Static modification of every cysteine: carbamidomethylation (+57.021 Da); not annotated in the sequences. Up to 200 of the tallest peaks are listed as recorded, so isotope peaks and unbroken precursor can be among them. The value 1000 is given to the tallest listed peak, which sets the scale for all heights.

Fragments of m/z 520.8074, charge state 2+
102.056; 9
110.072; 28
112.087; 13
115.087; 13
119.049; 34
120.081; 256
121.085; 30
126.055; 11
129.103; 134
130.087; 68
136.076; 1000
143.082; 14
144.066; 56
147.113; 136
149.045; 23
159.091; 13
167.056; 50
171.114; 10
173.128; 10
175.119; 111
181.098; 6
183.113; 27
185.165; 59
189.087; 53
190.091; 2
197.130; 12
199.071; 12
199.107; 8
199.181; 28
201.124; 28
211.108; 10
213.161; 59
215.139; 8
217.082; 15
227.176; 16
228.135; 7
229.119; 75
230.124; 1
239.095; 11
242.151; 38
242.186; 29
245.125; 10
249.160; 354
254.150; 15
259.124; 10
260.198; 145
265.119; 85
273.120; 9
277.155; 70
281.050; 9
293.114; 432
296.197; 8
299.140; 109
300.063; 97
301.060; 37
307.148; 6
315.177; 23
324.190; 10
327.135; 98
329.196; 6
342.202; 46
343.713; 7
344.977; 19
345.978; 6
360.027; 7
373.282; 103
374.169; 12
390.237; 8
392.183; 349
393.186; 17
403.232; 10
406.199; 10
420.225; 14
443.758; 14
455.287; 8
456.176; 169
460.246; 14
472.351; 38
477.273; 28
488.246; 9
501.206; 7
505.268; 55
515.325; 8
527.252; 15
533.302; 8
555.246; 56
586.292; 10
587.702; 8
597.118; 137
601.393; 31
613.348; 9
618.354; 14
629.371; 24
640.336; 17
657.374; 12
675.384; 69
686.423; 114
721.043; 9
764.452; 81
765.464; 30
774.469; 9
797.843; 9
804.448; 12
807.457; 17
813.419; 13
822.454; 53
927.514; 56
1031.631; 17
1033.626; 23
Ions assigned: imm. E 102.06, y1-H2O 129.10, y1-NH3 130.09, imm. Y 136.08, y1 147.11, y2-H2O 242.19, a2 249.16, y2 260.20, b2 277.16, int(EVI-H2O) 324.19, int(EVI) 342.20, y3 373.28, int(YEV-H2O) 374.17, int(YEV) 392.18, int(YEV) isotope 393.19, int(EVIL) 455.29, int(YYE) 456.18, y4 472.35, int(YEVI) 505.27, int(YYEV) 555.25, y5 601.39, y6 764.45, y7 927.51
Peptide: IYYEVILK (confident, 99%)
Formula: C52H81N9O13; Precursor mass error: +4.7 ppm; Explained intensity: 51%; Backbone bonds with an ion: 7 of 7; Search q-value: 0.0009; Neutral mass: 1039.600 Da

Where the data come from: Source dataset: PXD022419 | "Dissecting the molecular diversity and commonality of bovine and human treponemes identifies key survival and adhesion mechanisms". The sample: material: cell pellet. enzyme=trypsin. For these measurements the instrument was Q Exactive.